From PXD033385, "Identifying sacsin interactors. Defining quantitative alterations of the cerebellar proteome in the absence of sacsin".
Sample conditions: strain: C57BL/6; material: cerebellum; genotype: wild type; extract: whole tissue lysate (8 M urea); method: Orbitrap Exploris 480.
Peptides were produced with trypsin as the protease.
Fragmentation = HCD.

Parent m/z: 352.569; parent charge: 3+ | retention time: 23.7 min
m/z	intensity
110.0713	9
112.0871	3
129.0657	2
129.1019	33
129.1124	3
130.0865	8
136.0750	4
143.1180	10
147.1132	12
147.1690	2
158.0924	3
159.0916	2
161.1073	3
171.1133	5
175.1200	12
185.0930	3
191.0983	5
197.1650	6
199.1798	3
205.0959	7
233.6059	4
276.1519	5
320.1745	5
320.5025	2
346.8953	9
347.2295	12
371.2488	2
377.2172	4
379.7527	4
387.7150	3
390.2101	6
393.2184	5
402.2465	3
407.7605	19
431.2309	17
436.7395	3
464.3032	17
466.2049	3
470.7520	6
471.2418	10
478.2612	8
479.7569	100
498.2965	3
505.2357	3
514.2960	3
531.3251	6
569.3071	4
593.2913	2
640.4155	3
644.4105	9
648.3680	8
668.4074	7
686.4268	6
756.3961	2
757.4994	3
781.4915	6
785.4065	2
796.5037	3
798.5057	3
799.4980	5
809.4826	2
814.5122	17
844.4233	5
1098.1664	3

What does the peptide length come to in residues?
The peptide has 9 residues.

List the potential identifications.
KLGLIRVEK
Reliability: 99%

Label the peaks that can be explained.
mz,ion
112.0871,imm R-NH3
129.1019,y1-H2O
129.1124,imm R
130.0865,y1-NH3
147.1132,y1
276.1519,y2
346.8953,parent-NH3+++
407.7605,y7++
464.3032,y8++
514.2960,y4-NH3
531.3251,y4
644.4105,y5
757.4994,y6
796.5037,y7-H2O
814.5122,y7

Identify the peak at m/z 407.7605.
m/z 407.7605, ion y7++, the last 7 residues (GLIRVEK), charge 2+.

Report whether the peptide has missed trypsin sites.
No cut occurred after K1 and R6, so the count is 2.